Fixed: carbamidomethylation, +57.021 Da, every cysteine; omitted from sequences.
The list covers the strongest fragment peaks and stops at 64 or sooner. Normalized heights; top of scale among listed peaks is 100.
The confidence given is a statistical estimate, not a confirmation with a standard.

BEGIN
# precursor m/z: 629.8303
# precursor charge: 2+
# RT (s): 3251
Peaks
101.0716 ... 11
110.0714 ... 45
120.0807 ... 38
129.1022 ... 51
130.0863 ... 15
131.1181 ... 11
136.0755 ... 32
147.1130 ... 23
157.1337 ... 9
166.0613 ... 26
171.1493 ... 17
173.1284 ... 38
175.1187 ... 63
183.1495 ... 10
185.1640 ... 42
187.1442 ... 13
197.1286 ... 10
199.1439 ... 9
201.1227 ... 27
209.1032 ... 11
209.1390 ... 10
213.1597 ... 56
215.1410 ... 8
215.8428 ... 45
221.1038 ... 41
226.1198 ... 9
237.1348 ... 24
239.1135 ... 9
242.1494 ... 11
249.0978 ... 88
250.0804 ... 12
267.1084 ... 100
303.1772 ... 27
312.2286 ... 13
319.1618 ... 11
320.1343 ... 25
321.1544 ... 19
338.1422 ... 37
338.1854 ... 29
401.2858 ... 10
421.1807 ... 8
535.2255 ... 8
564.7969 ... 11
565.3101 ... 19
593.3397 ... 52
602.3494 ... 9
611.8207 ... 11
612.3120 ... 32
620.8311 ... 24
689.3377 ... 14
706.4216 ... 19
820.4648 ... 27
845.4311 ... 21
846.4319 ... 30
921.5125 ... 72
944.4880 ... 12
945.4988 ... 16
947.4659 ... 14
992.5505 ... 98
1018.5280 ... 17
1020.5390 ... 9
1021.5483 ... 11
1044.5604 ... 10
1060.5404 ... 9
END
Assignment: EHATNIGTLFR
Match confidence: almost certain, 99%
Monoisotopic mass: 1257.6466 Da; Share of listed intensity explained: 44%; Measured neutral mass: 1257.646 Da; Order not shown by the fragments: G7-F10
Ion assignments:
110.0714,imm. H
120.0807,imm. F
175.1187,y1
209.1032,internal-HA
239.1135,a2
249.0978,b2-18
267.1084,b2
320.1343,b3-18
338.1422,b3
421.1807,b4-18
535.2255,b5-18
565.3101,y10^2
593.3397,y5
706.4216,y6
820.4648,y7
921.5125,y8
992.5505,y9

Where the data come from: Cleavage enzyme: trypsin. Spectra from Q Exactive HF-X, fragmentation method HCD.